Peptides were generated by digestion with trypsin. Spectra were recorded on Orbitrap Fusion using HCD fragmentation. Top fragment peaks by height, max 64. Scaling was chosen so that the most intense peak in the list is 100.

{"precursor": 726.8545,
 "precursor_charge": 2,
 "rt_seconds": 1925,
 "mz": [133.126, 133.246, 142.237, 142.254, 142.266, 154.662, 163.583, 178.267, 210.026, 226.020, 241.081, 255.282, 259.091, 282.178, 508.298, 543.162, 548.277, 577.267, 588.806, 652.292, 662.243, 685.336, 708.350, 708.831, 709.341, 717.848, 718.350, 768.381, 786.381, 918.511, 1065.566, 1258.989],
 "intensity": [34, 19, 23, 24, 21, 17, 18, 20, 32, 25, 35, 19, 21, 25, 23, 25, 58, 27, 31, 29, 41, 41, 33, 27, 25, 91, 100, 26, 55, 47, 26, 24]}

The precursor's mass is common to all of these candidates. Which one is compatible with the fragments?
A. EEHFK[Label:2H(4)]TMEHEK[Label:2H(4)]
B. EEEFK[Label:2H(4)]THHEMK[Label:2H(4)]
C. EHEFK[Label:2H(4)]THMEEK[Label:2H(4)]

The peptide is EEEFK[Label:2H(4)]THHEMK[Label:2H(4)] (B).

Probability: 99%
Explained peaks:
282.178	y2
548.277	y4
685.336	y5
786.381	y6
918.511	y7
1065.566	y8
259.091	b2
768.381	b6
133.126	y1-H2O
588.806	y9-H2O(2+)
241.081	b2-H2O
577.267	b9-H2O(2+)
717.848	p-H2O(2+)
718.350	p-NH3(2+)